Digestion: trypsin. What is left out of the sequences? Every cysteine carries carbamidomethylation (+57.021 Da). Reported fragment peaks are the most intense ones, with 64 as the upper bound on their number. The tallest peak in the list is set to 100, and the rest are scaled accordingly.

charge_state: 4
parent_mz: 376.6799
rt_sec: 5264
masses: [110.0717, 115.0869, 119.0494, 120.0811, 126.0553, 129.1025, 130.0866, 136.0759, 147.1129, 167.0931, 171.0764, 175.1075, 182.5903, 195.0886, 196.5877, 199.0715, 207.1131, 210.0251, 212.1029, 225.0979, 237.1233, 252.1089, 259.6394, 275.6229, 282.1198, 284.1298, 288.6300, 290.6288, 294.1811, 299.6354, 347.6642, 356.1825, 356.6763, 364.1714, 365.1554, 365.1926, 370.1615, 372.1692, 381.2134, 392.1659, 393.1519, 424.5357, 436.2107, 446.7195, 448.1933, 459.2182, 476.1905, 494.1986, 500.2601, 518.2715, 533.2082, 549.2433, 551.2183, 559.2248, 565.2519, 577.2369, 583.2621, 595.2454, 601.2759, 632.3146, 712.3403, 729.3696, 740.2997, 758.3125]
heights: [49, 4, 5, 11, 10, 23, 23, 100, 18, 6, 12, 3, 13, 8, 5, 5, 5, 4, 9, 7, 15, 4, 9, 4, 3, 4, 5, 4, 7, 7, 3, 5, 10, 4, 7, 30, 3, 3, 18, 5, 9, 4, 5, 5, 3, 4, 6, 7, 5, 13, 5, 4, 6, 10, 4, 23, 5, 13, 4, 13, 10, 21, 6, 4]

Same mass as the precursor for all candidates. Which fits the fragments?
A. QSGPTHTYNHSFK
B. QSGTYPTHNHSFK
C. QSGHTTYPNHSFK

Answer C: QSGHTTYPNHSFK. Matches (b and y ions) = 7 for A, 7 for B and 9 for C.

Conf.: 99%
Fragment annotation: {"y1": 147.1129, "y2": 294.1811, "y3": 381.2134, "y4": 518.2715, "y4++": 259.6394, "y5": 632.3146, "y6": 729.3696, "y7++": 446.7195, "y12+++": 459.2182, "y1-H2O": 129.1025, "y1-NH3": 130.0866, "y4-H2O": 500.2601, "y6-NH3": 712.3403, "y6-H2O++": 356.1825, "y6-NH3++": 356.6763, "b2-NH3": 199.0715, "b4-H2O": 392.1659, "b4-NH3": 393.1519, "b4-H2O++": 196.5877, "b5-NH3": 494.1986, "b6-NH3": 595.2454, "b7-NH3": 758.3125, "int. GH-CO": 167.0931, "int. GH": 195.0886, "int. PN": 212.1029, "int. HS": 225.0979, "int. NH": 252.1089, "int. SGH": 282.1198, "int. HSF": 372.1692, "int. PNHSF": 583.2621, "immonium H": 110.0717, "immonium F": 120.0811, "immonium Y": 136.0759}